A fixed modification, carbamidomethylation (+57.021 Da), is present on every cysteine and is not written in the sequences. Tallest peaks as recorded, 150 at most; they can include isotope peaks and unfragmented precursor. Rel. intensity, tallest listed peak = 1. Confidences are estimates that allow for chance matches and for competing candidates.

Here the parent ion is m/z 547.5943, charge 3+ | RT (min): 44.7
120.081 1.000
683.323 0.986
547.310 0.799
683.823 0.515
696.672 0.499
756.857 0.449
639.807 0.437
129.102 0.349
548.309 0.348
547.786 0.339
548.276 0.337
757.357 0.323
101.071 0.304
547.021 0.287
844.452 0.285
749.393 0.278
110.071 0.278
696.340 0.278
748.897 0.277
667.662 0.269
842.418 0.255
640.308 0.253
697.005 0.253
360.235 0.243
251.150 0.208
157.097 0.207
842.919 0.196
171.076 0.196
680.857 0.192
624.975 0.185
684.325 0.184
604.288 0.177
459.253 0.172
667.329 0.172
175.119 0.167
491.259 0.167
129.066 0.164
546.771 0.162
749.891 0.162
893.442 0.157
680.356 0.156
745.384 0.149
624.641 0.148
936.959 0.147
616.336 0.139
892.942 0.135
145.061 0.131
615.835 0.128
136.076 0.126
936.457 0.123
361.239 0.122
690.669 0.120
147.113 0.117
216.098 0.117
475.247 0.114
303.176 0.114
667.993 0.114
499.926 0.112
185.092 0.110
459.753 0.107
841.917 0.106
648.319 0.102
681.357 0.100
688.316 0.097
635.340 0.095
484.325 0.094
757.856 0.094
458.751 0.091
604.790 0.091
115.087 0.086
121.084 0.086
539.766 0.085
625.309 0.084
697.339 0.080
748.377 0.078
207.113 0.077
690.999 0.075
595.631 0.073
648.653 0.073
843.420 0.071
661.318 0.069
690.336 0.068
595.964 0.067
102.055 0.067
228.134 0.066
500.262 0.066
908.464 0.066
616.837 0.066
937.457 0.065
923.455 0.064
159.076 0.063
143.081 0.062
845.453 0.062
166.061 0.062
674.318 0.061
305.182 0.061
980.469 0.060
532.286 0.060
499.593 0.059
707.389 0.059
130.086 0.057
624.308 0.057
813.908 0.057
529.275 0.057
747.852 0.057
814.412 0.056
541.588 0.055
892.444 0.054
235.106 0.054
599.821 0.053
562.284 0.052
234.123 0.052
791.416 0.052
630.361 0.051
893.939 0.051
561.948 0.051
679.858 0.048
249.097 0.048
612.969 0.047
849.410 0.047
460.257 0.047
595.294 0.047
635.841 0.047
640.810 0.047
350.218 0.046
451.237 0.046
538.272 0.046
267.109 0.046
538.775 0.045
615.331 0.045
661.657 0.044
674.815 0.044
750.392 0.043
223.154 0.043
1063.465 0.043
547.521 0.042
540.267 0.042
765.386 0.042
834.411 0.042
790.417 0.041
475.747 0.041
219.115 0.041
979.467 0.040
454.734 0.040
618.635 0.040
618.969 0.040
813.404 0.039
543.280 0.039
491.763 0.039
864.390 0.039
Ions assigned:
* 175.119 = y1 +R
* 303.176 = y2 +Q
* 529.275 = y4 +PE
* 475.247 = y7²⁺ +YRT
* 539.766 = y8²⁺ +E
* 604.288 = y9²⁺ +E
* 639.807 = y10²⁺ +A
* 683.323 = y11²⁺ +S
* 756.857 = y12²⁺ +F
* 129.066 = b2 +GA
* 674.318 = y11-H2O²⁺
* 747.852 = y12-H2O²⁺
* 101.071 = a2
* 541.588 = prec-H2O³⁺
* 102.055 = E immonium
* 120.081 = F immonium
* 136.076 = Y immonium
* 121.084 = F immonium iso1
* 475.747 = y7²⁺ iso1
* 540.267 = y8²⁺ iso1
* 604.790 = y9²⁺ iso1
* 640.308 = y10²⁺ iso1
* 640.810 = y10²⁺ iso2
* 674.815 = y11-H2O²⁺ iso1
* 683.823 = y11²⁺ iso1
* 684.325 = y11²⁺ iso2
* 757.357 = y12²⁺ iso1
* 757.856 = y12²⁺ iso2
Top candidate: GAFSAEEYRTPEQR
Match probability: 0.99
Chemical formula: C70H105N21O25; Calculated mass: 1639.7590 Da; Error: +1.2 ppm; Bond coverage: 9 of 13; Precursor neutral mass: 1639.761 Da; Order not shown by the fragments: G1-A2, Y8-T10, P11-E12

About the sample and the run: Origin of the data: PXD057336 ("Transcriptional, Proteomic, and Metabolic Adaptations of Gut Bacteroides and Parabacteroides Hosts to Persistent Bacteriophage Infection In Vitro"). Digestion of the proteins employed trypsin. Data were collected with HCD fragmentation on Orbitrap Exploris 480.